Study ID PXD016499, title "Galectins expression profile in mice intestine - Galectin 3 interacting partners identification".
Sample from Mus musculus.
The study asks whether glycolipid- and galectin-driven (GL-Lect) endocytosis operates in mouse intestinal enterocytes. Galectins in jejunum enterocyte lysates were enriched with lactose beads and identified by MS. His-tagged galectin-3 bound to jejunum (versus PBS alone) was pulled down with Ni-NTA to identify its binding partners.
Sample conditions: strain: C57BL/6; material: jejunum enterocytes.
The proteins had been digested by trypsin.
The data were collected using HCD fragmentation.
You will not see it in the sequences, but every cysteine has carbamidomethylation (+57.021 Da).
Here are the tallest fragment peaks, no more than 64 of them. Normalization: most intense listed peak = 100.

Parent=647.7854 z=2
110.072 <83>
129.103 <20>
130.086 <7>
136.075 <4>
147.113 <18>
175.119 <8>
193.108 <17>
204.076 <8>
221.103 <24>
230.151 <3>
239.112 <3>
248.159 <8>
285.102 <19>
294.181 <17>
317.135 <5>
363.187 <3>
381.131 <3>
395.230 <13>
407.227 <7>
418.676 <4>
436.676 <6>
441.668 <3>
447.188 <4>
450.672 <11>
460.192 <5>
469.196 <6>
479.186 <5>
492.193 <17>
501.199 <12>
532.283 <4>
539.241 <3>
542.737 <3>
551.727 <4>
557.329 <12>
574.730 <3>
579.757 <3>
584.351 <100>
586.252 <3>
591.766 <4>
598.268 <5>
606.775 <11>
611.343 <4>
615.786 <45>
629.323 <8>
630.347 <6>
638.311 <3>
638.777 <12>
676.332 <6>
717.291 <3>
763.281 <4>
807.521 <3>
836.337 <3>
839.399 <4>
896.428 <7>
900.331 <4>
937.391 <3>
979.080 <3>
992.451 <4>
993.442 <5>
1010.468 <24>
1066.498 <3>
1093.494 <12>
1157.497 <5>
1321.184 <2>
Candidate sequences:
  HM[Oxidation]NGYGSHTFK (prob. 99%)
Calculated monoisotopic mass: 1293.5561 Da
Matched intensity: 58%
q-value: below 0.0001
Measured neutral mass: 1293.556 Da
Residues the ladder does not order: G6-S7
Peak assignments: 110.072 = H immonium | 129.103 = y1-H2O | 130.086 = y1-NH3 | 136.075 = Y immonium | 147.113 = y1 | 221.103 = b2-CH4SO | 239.112 = internal HT | 285.102 = b2 | 294.181 = y2 | 381.131 = b3-H2O | 395.230 = y3 | 441.668 = b8-H2O(2+) | 450.672 = b8(2+) | 492.193 = b9-H2O(2+) | 501.199 = b9(2+) | 532.283 = y4 | 574.730 = b10(2+) | 615.786 = prec-CH4SO(2+) | 638.777 = prec-H2O(2+) | 676.332 = y6 | 763.281 = b7 | 836.337 = b8-CH4SO | 839.399 = y7 | 896.428 = y8 | 900.331 = b8 | 937.391 = b9-CH4SO | 992.451 = y9-H2O | 993.442 = y9-NH3 | 1010.468 = y9 | 1157.497 = y10